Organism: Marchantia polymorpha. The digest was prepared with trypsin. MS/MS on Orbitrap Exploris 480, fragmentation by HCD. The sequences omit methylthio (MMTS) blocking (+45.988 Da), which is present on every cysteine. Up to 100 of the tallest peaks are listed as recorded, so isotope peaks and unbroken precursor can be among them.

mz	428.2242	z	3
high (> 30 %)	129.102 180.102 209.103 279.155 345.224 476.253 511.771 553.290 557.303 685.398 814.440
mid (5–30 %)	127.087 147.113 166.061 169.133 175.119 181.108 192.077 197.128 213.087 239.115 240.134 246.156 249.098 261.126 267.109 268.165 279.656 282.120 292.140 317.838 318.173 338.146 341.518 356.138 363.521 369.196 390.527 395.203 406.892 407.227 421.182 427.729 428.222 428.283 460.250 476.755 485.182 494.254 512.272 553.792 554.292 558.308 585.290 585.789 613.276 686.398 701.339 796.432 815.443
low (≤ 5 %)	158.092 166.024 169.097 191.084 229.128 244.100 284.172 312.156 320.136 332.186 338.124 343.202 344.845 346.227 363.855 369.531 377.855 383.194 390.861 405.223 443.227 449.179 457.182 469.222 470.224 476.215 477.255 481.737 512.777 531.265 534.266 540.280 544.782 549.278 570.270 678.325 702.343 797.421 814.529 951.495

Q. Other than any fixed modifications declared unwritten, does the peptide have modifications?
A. Yes (oxidation on M2).

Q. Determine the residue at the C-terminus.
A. Arginine [R].

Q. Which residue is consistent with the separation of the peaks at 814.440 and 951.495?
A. It works out to 137.055, which fits histidine (H) (residue mass 137.059).

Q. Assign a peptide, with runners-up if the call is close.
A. LM(ox)AHEKPDVAR (99%)

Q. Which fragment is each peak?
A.
mz,ion
557.303,y5+
476.253,y8++
814.440,y7+
345.224,y3+
553.290,y10-CH4SO++
209.103,int. AH
511.771,y9++
279.155,y5++
685.398,y6+
460.250,y4+
428.222,parent+++
175.119,y1+
197.128,b2-CH4SO+
476.755,y8++ 13C
558.308,y5+ 13C
585.290,y10++
553.792,y10-CH4SO++ 13C
267.109,int. HE
338.146,int. AHE
815.443,y7+ 13C
512.272,y9++ 13C
686.398,y6+ 13C
406.892,parent-CH4SO+++
261.126,b2+
181.108,int. AH-CO
317.838,y8+++
279.656,y5++ 13C
213.087,int. PD
485.182,int. M(ox)AHE
246.156,y2+
407.227,parent-CH4SO+++ 13C
395.203,int. HEK
585.789,y10++ 13C
268.165,b3-CH4SO+
249.098,int. HE-H2O
341.518,y9+++
239.115,int. HE-CO
356.138,int. M(ox)AH
318.173,y8+++ 13C
390.527,y10+++
796.432,y7-H2O+
554.292,y10-CH4SO++ 13C2
477.255,y8++ 13C2
343.202,y6++
951.495,y8+
540.280,y5-NH3+
390.861,y10+++ 13C
158.092,y1-NH3+
512.777,y9++ 13C2
469.222,b4+
534.266,b5-CH4SO+
383.194,int. PDVA
312.156,int. PDV
229.128,y2-NH3+
346.227,y3+ 13C
320.136,int. AHE-H2O
797.421,y7-NH3+
443.227,y4-NH3+
470.224,int. EKPD
405.223,b4-CH4SO+